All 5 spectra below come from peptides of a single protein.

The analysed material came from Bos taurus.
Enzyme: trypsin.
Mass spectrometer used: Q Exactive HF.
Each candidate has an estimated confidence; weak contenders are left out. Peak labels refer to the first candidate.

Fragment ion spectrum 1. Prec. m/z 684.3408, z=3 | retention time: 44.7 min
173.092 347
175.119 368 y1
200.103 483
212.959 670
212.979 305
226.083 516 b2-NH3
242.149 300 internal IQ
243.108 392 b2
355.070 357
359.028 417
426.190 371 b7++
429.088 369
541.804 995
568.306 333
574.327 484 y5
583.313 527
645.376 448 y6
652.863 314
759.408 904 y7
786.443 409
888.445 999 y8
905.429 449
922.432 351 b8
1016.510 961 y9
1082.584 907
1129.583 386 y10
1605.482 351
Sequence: NQC[Propionamide]PSHLAIQENANTLAR
Conf.: firm
Alternatives: none found

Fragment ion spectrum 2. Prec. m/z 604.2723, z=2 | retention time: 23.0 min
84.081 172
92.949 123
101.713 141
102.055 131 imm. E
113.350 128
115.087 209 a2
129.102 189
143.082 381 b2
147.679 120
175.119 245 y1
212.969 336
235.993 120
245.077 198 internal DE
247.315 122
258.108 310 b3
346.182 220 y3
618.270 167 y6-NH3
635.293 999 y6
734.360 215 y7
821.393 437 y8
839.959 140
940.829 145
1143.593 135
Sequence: AADESVGTMGNR
Conf.: firm
Alternatives: none found

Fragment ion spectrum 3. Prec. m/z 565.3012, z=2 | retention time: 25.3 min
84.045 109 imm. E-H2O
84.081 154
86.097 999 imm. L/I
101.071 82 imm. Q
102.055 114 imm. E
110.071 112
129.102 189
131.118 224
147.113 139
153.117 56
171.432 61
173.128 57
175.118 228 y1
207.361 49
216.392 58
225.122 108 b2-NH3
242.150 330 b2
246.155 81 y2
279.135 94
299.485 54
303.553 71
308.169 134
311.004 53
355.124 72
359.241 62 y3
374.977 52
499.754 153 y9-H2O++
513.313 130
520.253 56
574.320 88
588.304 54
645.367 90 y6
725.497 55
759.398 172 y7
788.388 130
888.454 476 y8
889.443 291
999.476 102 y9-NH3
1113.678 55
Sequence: IQENANTLAR
Conf.: firm
Alternatives: none found

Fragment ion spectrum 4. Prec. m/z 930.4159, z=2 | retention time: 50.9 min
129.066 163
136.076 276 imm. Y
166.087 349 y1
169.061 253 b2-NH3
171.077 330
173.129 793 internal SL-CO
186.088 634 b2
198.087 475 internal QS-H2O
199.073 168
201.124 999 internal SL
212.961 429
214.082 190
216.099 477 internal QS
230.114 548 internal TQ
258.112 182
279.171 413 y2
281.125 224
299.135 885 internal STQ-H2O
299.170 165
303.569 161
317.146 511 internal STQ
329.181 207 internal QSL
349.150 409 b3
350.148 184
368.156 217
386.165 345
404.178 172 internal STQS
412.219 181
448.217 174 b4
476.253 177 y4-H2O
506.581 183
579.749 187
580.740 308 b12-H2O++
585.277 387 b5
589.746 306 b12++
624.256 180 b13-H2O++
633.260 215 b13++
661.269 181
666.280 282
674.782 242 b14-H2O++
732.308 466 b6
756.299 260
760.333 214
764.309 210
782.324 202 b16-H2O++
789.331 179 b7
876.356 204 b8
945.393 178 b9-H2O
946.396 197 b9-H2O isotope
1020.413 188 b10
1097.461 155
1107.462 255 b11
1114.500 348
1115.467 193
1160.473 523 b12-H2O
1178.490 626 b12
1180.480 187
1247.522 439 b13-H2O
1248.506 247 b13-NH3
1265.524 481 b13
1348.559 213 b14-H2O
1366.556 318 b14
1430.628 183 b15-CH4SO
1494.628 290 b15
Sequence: GQYVHM[Oxidation]GSSGSASTQSLF
Conf.: firm
Alternatives: none found

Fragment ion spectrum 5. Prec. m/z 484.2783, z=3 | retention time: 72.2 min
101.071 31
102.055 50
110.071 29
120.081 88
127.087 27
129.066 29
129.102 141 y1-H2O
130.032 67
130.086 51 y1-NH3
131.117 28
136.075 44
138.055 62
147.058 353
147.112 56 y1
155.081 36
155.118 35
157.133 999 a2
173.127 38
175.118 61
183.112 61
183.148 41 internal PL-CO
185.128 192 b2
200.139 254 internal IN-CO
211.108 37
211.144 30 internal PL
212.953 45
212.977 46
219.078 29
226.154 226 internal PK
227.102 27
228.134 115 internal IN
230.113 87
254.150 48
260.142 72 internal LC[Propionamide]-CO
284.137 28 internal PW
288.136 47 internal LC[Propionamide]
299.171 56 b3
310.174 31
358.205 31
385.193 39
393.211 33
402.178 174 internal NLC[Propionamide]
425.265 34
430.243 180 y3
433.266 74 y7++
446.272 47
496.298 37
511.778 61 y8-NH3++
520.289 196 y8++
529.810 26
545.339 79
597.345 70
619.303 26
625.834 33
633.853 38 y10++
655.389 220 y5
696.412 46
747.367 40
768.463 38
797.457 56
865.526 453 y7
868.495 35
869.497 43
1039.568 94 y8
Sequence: AINLC[Propionamide]PLPKPWK
Conf.: firm
Alternatives: none found

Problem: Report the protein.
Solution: Fructose-bisphosphate aldolase B (ALDOB, Q3T0S5).

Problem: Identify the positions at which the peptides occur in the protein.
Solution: AADESVGTMGNR (32-43), NQCPSHLAIQENANTLAR (156-173), IQENANTLAR (164-173), AINLCPLPKPWK (286-297), GQYVHMGSSGSASTQSLF (341-358).

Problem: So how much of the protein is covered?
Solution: 16% of the protein: 60 of 364 residues.